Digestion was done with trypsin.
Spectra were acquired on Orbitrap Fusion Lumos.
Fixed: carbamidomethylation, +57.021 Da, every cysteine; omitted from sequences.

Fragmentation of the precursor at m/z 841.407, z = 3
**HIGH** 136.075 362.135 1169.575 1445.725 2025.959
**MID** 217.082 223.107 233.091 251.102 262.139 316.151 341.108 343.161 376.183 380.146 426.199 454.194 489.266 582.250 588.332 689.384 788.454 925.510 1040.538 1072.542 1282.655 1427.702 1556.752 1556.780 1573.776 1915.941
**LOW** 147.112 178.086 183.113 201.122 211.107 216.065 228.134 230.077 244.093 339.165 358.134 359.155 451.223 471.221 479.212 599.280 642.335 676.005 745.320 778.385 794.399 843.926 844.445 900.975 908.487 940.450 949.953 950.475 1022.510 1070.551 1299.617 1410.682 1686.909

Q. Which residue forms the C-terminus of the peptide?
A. K = lysine.

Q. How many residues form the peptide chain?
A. 21 amino acid residues.

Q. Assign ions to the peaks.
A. y(1) = 147.11; y(2) = 262.14; y(3) = 376.18; y(4) = 489.27; y(5) = 588.33; y(6) = 689.38; y(7) = 788.45; y(8) = 925.51; y(9) = 1040.54; y(10) = 1169.58; y(11) = 1282.66; y(12) = 1445.73; y(13) = 1573.78; y(14)²⁺ = 843.93; y(15)²⁺ = 900.98; y(16) = 1915.94; y(17)²⁺ = 1022.51; b(2) = 251.10; b(3) = 380.15; b(4) = 479.21; y(3)-NH3 = 359.16; y(8)-NH3 = 908.49; y(12)-H2O = 1427.70; y(13)-NH3 = 1556.75; y(13)-H2O²⁺ = 778.39; y(16)-NH3²⁺ = 949.95; y(17)-H2O = 2025.96; b(2)-H2O = 233.09; b(3)-H2O = 362.14; a(2) = 223.11; int(VT-H2O) = 183.11; int(VT) = 201.12; int(SE) = 217.08; int(VQ) = 228.13; int(DN) = 230.08; int(QD) = 244.09; int(SEV) = 316.15; int(VQD) = 343.16; int(QDN) = 358.13; int(QDNL) = 471.22; immonium Y = 136.08

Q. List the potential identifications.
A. YSEVQDNLQYLEDHVTVINDK
Match probability: 99%